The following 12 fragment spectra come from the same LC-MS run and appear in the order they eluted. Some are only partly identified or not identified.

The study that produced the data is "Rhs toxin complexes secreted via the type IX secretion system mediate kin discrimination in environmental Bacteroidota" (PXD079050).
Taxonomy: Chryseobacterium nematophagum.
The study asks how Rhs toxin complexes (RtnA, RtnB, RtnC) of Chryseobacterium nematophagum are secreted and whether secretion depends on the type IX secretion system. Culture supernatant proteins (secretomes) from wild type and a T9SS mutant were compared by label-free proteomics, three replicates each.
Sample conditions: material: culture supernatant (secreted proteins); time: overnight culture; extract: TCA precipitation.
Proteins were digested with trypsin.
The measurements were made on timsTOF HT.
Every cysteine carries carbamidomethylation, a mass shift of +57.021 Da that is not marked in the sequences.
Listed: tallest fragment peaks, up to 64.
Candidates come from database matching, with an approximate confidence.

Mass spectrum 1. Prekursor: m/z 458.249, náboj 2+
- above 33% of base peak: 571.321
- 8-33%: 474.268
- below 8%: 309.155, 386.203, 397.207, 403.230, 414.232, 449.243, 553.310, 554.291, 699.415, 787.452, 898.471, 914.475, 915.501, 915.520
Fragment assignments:
- y3 +LDR, 403.230
- y4 +A, 474.268
- y5 +P, 571.321
- y6 +K, 699.415
- y3-NH3, 386.203
- y5-H2O, 553.310
- y5-NH3, 554.291
- prec-H2O(2+), 449.243
- int(PALD), 397.207
Potential peptides:
  ESKPALDR, firm
Measured neutral mass: 914.483 Da

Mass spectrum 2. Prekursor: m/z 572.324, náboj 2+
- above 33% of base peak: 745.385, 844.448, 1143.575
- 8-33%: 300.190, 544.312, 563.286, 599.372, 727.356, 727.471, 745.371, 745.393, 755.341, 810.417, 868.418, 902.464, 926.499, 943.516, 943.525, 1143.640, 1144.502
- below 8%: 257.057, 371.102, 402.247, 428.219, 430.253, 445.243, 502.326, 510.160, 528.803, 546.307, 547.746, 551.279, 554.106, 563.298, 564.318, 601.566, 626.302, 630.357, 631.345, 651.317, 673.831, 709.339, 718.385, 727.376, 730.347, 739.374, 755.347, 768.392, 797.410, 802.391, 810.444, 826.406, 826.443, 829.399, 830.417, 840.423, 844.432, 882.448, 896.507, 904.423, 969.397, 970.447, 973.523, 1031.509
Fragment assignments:
- y5, 544.312
- y6 +S, 631.345
- y7 +N, 745.385
- y8 +V, 844.448
- y9 +V, 943.525
- y10(2+) +I, 528.803
- b3 +SIV, 300.190
- y7-H2O, 727.376
- y8-H2O, 826.443
- y9-NH3, 926.499
- prec, 1143.640
Potential peptides:
  SIVVNSPN[Deamidated]GKK, fair
Measured neutral mass: 1142.633 Da

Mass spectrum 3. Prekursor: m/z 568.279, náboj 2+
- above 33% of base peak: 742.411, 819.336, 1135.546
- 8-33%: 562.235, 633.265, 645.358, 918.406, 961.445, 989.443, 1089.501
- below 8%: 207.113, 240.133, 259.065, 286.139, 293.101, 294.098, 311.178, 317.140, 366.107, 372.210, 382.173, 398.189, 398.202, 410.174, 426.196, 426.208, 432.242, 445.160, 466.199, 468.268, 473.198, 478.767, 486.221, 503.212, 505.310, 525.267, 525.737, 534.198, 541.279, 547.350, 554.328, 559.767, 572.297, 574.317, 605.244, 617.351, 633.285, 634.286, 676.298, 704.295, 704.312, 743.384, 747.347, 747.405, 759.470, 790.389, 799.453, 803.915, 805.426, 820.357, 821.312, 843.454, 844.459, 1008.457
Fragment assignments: no ion series assigned
Potential peptides: no peptide assigned
Measured neutral mass: 1134.543 Da

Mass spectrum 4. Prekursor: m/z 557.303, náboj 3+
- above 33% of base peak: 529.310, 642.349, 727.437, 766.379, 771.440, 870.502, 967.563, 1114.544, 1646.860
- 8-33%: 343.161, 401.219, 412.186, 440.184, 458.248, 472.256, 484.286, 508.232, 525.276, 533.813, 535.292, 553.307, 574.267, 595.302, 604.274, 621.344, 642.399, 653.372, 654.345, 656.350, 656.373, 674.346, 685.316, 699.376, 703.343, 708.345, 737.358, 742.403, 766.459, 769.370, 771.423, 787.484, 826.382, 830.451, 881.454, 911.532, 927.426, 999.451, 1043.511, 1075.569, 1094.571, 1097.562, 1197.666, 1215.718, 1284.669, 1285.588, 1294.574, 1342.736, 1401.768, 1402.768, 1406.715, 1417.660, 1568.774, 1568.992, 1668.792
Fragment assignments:
- y4, 529.310
- y5 +I, 642.399
- y6 +E, 771.440
- y7 +V, 870.502
- y8 +P, 967.563
- y8(2+), 484.286
- y9(2+) +V, 533.813
- b5, 604.274
- b6 +V, 703.343
- b8-H2O, 881.454
- int(NEV), 343.161
Potential peptides:
  FNNEVVPVEIPQ[Deamidated]RK, tentative
  FNNEVVPVEIPQR[Deamidated]K, speculative
Measured neutral mass: 1668.887 Da

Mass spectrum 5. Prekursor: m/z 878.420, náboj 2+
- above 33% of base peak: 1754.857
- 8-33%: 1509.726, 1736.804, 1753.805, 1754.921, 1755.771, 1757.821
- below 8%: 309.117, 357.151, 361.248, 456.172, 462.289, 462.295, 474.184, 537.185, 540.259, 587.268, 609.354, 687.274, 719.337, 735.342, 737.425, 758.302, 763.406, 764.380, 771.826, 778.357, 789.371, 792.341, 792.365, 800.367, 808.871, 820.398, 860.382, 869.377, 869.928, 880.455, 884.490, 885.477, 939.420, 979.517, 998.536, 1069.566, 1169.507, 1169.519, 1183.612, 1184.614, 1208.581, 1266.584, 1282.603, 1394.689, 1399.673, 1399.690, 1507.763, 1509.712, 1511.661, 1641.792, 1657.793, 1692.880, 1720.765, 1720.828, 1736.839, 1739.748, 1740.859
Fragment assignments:
- y3 +TLK, 361.248
- y4 +T, 462.295
- y5 +F, 609.354
- y6 +Q, 737.425
- y7 +F, 884.490
- y8 +N, 998.536
- y9 +A, 1069.566
- y10 +N, 1183.612
- y12 +SQ[Deamidated], 1399.690
- y13(2+) +Q, 764.380
- y14 +N, 1641.792
- b3 +NNQ, 357.151
- b6 +SQ[Deamidated]N, 687.274
- b7 +A, 758.302
- y13-H2O, 1509.726
- y10 M+1, 1184.614
Potential peptides:
  NNQSQ[Deamidated]NANFQFTTLK, tentative
  NNQSQN[Deamidated]ANFQFTTLK, speculative
Measured neutral mass: 1754.825 Da

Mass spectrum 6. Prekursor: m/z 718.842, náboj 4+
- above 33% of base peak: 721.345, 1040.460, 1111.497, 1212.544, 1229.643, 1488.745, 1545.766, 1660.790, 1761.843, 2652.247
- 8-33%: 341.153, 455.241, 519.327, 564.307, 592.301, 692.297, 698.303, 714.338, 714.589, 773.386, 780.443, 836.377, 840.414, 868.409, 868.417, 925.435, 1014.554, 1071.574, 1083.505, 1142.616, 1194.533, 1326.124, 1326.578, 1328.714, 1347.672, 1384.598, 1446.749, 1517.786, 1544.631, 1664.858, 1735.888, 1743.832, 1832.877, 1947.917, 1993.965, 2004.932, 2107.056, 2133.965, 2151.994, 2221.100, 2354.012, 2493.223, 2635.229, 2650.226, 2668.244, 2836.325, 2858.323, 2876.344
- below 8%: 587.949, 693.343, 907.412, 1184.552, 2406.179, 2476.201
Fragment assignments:
- y11, 1347.672
- y12 +V, 1446.749
- y13 +A, 1517.786
- y14 +F, 1664.858
- y15 +A, 1735.888
- y17 +EE, 1993.965
- y18 +L, 2107.056
- y19 +N, 2221.100
- y21 +GQ, 2406.179
- y22 +S, 2493.223
- y22-NH3, 2476.201
- y23-H2O, 2635.229
- prec-NH3(4+), 714.338
- prec-NH3(4+) M+1, 714.589
Potential peptides:
  AFCSGQNLEEAFAVGKEHHDQDIIR isolated at M+1, speculative
  AFCSGQN[Deamidated]LEEAFAVGKEHHDQDIIR, speculative
  AFCSGQ[Deamidated]NLEEAFAVGKEHHDQDIIR, speculative
Measured neutral mass: 2871.339 Da (M+1 peak)

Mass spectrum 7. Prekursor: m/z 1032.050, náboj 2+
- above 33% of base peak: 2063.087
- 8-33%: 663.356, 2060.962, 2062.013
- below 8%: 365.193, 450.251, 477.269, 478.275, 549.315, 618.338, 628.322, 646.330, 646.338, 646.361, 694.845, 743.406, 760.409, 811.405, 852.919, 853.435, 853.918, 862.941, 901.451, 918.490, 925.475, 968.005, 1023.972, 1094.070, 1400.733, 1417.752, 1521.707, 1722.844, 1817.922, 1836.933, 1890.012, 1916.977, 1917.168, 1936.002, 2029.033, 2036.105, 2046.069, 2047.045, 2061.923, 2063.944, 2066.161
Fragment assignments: no ion series assigned
Potential peptides: no confident match
Measured neutral mass: 2062.085 Da

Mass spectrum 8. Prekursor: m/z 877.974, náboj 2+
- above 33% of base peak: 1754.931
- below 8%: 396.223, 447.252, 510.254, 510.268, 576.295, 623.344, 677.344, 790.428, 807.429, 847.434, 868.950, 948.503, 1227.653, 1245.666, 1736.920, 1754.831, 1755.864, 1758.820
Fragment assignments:
- y5, 447.252
- y6 +E, 576.295
- y7 +T, 677.344
- y8 +L, 790.428
- y10 +GT, 948.503
- y13 +PSI, 1245.666
- y13(2+), 623.344
- b4, 396.223
- b5 +N, 510.268
- b8 +PSI, 807.429
- y13-H2O, 1227.653
- b9-NH3, 847.434
- prec-H2O(2+), 868.950
- prec, 1754.931
Potential peptides:
  QVS[Dehydrated]VNPSIGTLTEGVSGK, speculative
Measured neutral mass: 1753.933 Da

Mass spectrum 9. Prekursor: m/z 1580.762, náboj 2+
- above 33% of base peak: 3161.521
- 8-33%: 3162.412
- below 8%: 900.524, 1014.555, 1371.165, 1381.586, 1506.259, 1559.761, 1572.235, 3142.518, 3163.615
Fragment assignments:
- y11, 1381.586
- b9, 900.524
- b10 +N, 1014.555
Potential peptides:
  SLGYPVVAINPNDPNVQPEDGYQQM[Oxidation]IER isolated at M+1, tentative
  SLGYPVVAINPN[Deamidated]DPNVQPEDGYQQM[Oxidation]IER, speculative
Measured neutral mass: 3159.509 Da (M+1 peak)

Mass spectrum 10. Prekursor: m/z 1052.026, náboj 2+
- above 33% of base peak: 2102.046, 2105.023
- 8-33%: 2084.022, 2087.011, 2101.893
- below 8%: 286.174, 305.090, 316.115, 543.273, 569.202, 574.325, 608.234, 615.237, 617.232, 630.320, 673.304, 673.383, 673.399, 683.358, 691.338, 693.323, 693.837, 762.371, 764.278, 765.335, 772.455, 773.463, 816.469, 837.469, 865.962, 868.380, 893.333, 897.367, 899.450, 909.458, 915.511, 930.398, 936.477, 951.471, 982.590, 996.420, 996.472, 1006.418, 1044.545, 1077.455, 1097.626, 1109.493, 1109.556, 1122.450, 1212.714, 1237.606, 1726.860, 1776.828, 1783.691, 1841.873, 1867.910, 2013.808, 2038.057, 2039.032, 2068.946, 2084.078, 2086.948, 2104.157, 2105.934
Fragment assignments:
- y5, 574.325
- y6 +V, 673.383
- y7 +V, 772.455
- y9 +PI, 982.590
- y10 +D, 1097.626
- b5, 617.232
- b6 +F, 764.278
- b7 +E, 893.333
- b8 +I, 1006.418
- b16, 1841.873
- y15-H2O, 1726.860
Potential peptides:
  M[Oxidation]PNQ[Deamidated]EFEIDPIVVQALDK, tentative
  M[Oxidation]PN[Deamidated]QEFEIDPIVVQALDK, speculative
Measured neutral mass: 2102.037 Da

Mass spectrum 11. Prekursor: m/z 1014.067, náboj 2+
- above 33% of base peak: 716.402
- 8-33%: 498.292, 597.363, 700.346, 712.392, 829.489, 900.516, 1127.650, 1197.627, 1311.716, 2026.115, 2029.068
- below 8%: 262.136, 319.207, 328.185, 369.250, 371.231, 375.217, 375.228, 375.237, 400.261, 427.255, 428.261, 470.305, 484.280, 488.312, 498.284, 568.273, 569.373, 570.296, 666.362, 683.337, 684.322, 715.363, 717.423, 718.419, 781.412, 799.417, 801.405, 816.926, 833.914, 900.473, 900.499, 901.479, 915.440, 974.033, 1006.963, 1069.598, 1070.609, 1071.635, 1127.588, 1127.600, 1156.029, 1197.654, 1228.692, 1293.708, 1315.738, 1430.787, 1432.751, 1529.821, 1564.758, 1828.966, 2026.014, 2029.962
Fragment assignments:
- y2 +DK, 262.136
- y3 +L, 375.228
- y4 +L, 488.312
- y6 +PM, 716.402
- y7 +I, 829.489
- y8 +A, 900.516
- y10 +GI, 1070.609
- y11 +G, 1127.650
- y12 +T, 1228.692
- y13 +S, 1315.738
- y15 +VN[Deamidated], 1529.821
- y18 +LDA, 1828.966
- b4, 427.255
- b5 +A, 498.292
- b6 +V, 597.363
- b7 +N[Deamidated], 712.392
- b8 +S, 799.417
- b9 +T, 900.473
- b12 +GGI, 1127.600
- b14 +AI, 1311.716
- y4-H2O, 470.305
- b8-H2O, 781.412
- b14-H2O, 1293.708
- int(VLD), 328.185
- int(PMLLD), 570.296
- b9 M+1, 901.479
Potential peptides:
  VVLDAVN[Deamidated]STGGIAIPMLLDK, firm
Measured neutral mass: 2026.119 Da

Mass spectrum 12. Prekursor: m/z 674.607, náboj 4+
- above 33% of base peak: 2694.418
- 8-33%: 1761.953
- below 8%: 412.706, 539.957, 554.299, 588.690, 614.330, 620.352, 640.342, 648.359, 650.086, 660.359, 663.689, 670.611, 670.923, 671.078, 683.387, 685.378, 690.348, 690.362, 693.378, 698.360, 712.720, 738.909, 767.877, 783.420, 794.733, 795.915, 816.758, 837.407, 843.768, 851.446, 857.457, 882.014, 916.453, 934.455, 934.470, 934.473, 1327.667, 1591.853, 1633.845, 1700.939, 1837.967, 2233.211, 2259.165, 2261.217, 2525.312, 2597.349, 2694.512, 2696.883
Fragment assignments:
- y8, 690.348
- y9 +F, 837.407
- y10 +P, 934.470
- y16(2+), 851.446
- y22, 2525.312
- b7, 857.457
- b9(2+) +HI, 554.299
- b13, 1633.845
- b14 +K, 1761.953
- b19, 2233.211
- b20(3+) +N[Deamidated], 783.420
- y10-H2O, 916.453
Potential peptides:
  VAHKHHFHILFHEKPFAGVN[Deamidated]GSGK, fair
Measured neutral mass: 2694.399 Da